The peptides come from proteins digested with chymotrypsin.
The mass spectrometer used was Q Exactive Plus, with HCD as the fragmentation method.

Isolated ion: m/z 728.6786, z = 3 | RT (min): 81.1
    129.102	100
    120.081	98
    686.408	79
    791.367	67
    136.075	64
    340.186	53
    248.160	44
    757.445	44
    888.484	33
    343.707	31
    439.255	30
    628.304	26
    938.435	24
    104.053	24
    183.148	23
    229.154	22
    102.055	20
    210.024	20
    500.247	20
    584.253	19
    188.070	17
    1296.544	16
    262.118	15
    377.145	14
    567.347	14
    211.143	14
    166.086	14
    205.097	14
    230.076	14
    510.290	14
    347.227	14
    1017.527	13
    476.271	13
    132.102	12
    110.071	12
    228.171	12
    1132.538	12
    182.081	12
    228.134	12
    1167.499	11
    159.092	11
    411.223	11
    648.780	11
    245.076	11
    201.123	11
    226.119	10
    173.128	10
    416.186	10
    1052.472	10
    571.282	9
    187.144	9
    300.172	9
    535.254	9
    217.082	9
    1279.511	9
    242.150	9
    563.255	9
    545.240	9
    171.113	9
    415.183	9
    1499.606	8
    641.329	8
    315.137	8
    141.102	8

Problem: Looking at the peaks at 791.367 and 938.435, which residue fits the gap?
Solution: A difference of 147.068 is observed; it matches phenylalanine (F), residue mass 147.068.

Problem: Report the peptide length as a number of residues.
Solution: A total of 20 residues.

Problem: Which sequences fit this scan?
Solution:
1. KAANDAGYFNDEMAPIEVKT 99%

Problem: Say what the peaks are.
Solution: {"y1-H2O": 102.055, "M immonium": 104.053, "F immonium": 120.081, "Y immonium": 136.075, "int(PI-CO)": 183.148, "int(PI)": 211.143, "int(DE-CO)": 217.082, "int(VK)": 228.171, "int(ND)": 230.076, "int(DE)": 245.076, "y2": 248.160, "int(FN)": 262.118, "int(PIE)": 340.186, "y6^2+": 343.707, "y3": 347.227, "int(FND)": 377.145, "int(APIE)": 411.223, "int(PIEV)": 439.255, "y4": 476.271, "b5": 500.247, "int(PIEVK)": 567.347, "b6": 571.282, "b11^2+": 584.253, "b7": 628.304, "b12^2+": 648.780, "y6": 686.408, "y7": 757.445, "b8": 791.367, "y8": 888.484, "b9": 938.435, "y9": 1017.527, "b10": 1052.472, "b11": 1167.499, "b12-NH3": 1279.511, "b12": 1296.544}

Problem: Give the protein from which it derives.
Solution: 3-ketoacyl-CoA thiolase, mitochondrial (ACAA2, P42765), residues 191 to 210.

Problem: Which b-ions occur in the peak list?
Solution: b5, b6, b7, b8, b9, b10, b11 and b12.